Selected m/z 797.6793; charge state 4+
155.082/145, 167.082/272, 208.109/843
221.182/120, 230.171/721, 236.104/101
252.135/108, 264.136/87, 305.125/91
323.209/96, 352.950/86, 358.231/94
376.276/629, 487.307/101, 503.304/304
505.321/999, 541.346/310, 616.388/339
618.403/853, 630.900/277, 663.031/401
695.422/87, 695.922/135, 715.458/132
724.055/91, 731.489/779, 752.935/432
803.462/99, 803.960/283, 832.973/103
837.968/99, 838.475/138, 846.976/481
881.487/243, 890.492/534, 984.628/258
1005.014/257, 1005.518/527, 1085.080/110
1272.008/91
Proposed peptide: (tmt)-ATTLVTSK(tmt)EDTSSC(cam)S(ph)PPGVLLEK(tmt) (confidence 0.60) / (tmt)-ATTLVTSK(tmt)EDTSS(ph)C(cam)SPPGVLLEK(tmt) (confidence 0.20) / (tmt)-ATTLVTSK(tmt)EDTS(ph)SC(cam)SPPGVLLEK(tmt) (confidence 0.15)
These differ only in where the modification sits.
From protein: Rho GTPase-activating protein 39 (Arhgap39, P59281); Precursor neutral mass: 3186.688 Da
Fragment assignments (top candidate):
| m/z | ion |
|---|---|
| 155.08 | internal PG |
| 230.17 | whole tag |
| 252.14 | internal PPG |
| 376.28 | y1+ |
| 487.31 | y2-H2O+ |
| 503.30 | b3+ |
| 505.32 | y2+ |
| 541.35 | y8++ |
| 616.39 | b4+ |
| 618.40 | y3+ |
| 630.90 | b8++ |
| 695.42 | b9++ |
| 695.92 | b9++ M+1 |
| 715.46 | b5+ |
| 731.49 | y4+ |
| 752.94 | b10++ |
| 803.46 | b11++ |
| 837.97 | b12-H2O++ |
| 838.48 | b12-H2O++ M+1 |
| 846.98 | b12++ |
| 881.49 | b13-H2O++ |
| 890.49 | b13++ |
| 984.63 | y7+ |
| 1005.01 | b15-H3PO4++ |
| 1005.52 | b15-H3PO4++ M+1 |

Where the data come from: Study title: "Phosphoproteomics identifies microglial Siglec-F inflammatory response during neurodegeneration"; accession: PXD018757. In terms of species, the sample is from Mus musculus. Experimental condition: method: TMT labelled, phosphopeptide enrichment, LC-MS/MS. Digestion: trypsin. Spectra were acquired by HCD fragmentation.